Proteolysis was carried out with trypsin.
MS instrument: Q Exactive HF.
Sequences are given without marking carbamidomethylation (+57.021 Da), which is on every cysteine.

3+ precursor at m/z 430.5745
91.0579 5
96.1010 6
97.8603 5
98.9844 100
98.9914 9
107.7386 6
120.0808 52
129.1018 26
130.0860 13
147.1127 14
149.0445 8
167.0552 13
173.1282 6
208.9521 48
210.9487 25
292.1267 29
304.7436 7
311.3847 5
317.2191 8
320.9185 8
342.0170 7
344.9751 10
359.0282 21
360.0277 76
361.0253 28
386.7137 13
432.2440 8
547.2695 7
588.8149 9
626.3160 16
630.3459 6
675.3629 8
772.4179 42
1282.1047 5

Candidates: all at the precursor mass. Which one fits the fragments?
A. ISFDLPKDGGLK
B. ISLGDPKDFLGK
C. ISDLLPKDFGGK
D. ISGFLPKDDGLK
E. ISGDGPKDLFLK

ISGFLPKDDGLK, option D. Matched b and y ions per candidate: 3 for A, 3 for B, 2 for C, 8 for D and 2 for E.

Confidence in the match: 99%
Peaks accounted for:
mz,ion
147.1127,y1 +K
317.2191,y3 +GL
432.2440,y4 +D
547.2695,y5 +D
675.3629,y6 +K
772.4179,y7 +P
386.7137,y7²⁺
588.8149,y11²⁺
129.1018,y1-H2O
130.0860,y1-NH3
173.1282,a2
292.1267,int(SGF)
626.3160,int(PKDDGL)
120.0808,imm. F